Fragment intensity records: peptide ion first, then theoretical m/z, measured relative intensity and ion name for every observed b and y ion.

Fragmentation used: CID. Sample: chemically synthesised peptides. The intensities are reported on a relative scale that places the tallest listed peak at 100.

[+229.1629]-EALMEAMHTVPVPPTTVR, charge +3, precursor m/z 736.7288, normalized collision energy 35
476.28,1 y4
543.33,1 b3
571.78,19 b8++
573.34,1 y5
602.35,2 y11++
622.30,28 b9++
670.39,12 y6
671.84,17 b10++
674.37,2 b4
703.38,5 y13++
720.36,4 b11++
769.46,5 y7
803.42,6 b5
866.51,100 y8
874.45,8 b6
917.48,1 b15++
965.58,12 y9
968.00,2 b16++
1005.49,16 b7
1017.53,2 b17++
1066.63,8 y10

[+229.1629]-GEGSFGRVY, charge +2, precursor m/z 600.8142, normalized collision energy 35
182.08,1 y1
281.15,3 y2
287.19,3 b1
416.23,14 b2
437.25,1 y3
460.74,100 b7++
473.26,3 b3
494.27,2 y4
510.28,9 b8++
560.29,12 b4
641.34,2 y5
707.36,14 b5
728.37,2 y6
764.38,9 b6
785.39,18 y7
914.44,2 y8

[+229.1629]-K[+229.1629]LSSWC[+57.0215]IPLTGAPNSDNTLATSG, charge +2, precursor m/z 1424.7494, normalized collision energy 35
587.43,5 b1
700.51,4 b2
778.36,2 y8
787.54,3 b3
851.49,1 b11++
874.58,4 b4
887.01,4 b12++
992.56,1 b14++
1036.07,1 b15++
1060.66,9 b5
1076.49,19 y11
1093.59,7 b16++
1147.52,3 y12
1150.61,6 b17++
1201.13,4 b18++
1204.54,5 y13
1220.69,33 b6
1257.67,13 b19++
1293.19,8 b20++
1305.59,20 y14
1333.77,100 b7
1343.72,8 b21++
1387.23,2 b22++
1430.82,1 b8
1515.73,32 y16
1543.91,20 b9
1628.81,2 y17
1644.95,18 b10
1701.98,9 b11
1773.01,48 b12
1984.11,2 b14

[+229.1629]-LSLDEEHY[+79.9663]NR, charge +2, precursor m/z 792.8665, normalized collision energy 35
289.16,4 y2
343.25,12 b1
430.29,12 b2
464.17,2 y6++
521.68,1 y7++
527.27,3 b7++
532.19,12 y3
543.37,18 b3
578.23,4 y8++
621.74,4 y9++
648.79,6 b8++
658.40,100 b4
669.25,36 y4
705.81,15 b9++
787.44,3 b5
916.48,35 b6
927.34,29 y6
1042.36,17 y7
1053.54,17 b7
1155.45,7 y8
1242.48,17 y9
1296.57,4 b8
1410.61,10 b9

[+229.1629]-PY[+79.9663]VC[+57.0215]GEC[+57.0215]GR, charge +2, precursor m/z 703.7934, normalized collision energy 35
232.14,6 y2
289.62,1 y5++
327.22,1 b1
369.64,3 y6++
392.17,63 y3
521.21,11 y4
540.69,3 y8++
570.25,35 b2
578.24,33 y5
669.32,46 b3
738.27,42 y6
829.35,31 b4
837.33,16 y7
886.37,21 b5
1015.42,100 b6
1080.36,11 y8
1175.45,15 b7
1232.47,34 b8

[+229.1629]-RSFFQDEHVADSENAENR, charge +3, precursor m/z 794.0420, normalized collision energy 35
289.16,6 y2
386.27,3 b1
448.25,3 b5++
473.30,3 b2
489.24,3 y4
505.77,58 b6++
570.29,18 b7++
603.28,15 y5
620.37,6 b3
621.28,6 y11++
638.82,100 b8++
685.80,18 y12++
688.35,67 b9++
723.87,39 b10++
732.33,15 y6
743.31,33 y13++
767.44,18 b4
781.38,30 b11++
819.36,48 y7
824.90,6 b12++
880.88,9 y15++
889.42,15 b13++
934.39,24 y8
946.44,9 b14++
981.96,6 b15++
997.93,6 y17++
1005.42,76 y9
1010.53,39 b6
1046.48,18 b16++
1103.50,24 b17++
1104.49,30 y10
1139.57,12 b7
1241.55,3 y11
1370.59,12 y12

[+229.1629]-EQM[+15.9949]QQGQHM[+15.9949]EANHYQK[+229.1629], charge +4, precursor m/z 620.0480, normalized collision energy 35
334.20,1 y3++
376.28,3 y1
402.73,1 y4++
468.23,1 y9+++
487.27,3 b2
495.27,1 y6++
504.33,9 y2
529.92,1 y11+++
604.26,100 b13+++
606.79,2 b8++
633.31,1 y8++
634.31,1 b3
658.62,2 b14+++
667.40,5 y3
680.30,1 b9++
701.84,4 y9++
744.82,1 b10++
762.37,2 b4
794.38,3 y11++
837.36,4 b12++
905.89,3 b13++

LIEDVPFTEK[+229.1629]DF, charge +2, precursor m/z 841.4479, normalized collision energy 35
281.11,1 y2
356.22,1 b3
471.24,7 b4
508.27,1 y6++
556.79,11 y7++
570.31,24 b5
606.33,4 y8++
638.37,5 y3
667.37,1 b6
701.39,6 b10++
728.36,11 y10++
758.91,21 b11++
767.41,7 y4
784.91,2 y11++
814.43,4 b7
868.46,4 y5
915.48,2 b8
1015.53,2 y6
1044.52,2 b9
1112.58,100 y7
1211.65,2 y8
1326.68,2 y9

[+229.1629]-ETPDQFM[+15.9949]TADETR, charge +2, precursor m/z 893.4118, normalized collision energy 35
276.17,12 y2
359.21,25 b1
405.21,25 y3
460.26,28 b2
520.24,3 y4
591.27,6 y5
663.79,6 y11++
672.34,100 b4
692.32,9 y6
714.31,9 y12++
800.40,19 b5
839.36,41 y7
947.47,9 b6
986.42,6 y8
1094.50,6 b7
1114.48,44 y9
1266.59,3 b9
1326.56,19 y11
1381.61,19 b10
1427.61,9 y12
1510.66,9 b11
1611.70,3 b12

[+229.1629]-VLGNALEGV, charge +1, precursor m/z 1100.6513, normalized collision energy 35
329.24,7 b1
442.32,21 b2
499.34,12 b3
613.39,54 b4
684.42,81 b5
772.42,10 y8
797.51,83 b6
926.55,100 b7
983.57,47 b8

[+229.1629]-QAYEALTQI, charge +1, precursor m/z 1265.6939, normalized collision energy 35
358.23,2 b1
429.27,7 b2
592.33,15 b3
721.37,46 b4
792.41,64 b5
905.49,100 b6
1006.54,58 b7
1134.60,64 b8

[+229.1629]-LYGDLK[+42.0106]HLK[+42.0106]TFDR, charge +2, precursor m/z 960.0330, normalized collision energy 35
343.25,19 b1
437.21,3 y3
479.76,3 y7++
506.32,16 b2
538.26,11 y4
549.81,6 b7++
563.34,8 b3
564.81,4 y8++
606.35,7 b8++
678.37,100 b4
691.41,16 b9++
707.38,1 y11++
708.37,17 y5
741.93,1 b10++
788.91,13 y12++
791.45,16 b5
815.46,3 b11++
821.45,16 y6
872.98,5 b12++
961.56,3 b6
1098.61,13 b7
1128.62,8 y8
1211.70,8 b8
1241.70,42 y9
1356.73,3 y10
1381.80,3 b9
1413.75,11 y11
1576.81,6 y12
1744.95,7 b12

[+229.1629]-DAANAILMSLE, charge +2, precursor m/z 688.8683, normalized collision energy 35
261.14,20 y2
345.20,40 b1
348.18,20 y3
479.22,20 y4
487.27,10 b3
592.30,70 y5
601.31,30 b4
672.35,40 b5
705.39,10 y6
785.44,100 b6
898.52,70 b7
1029.56,90 b8
1032.54,10 y10
1116.59,30 b9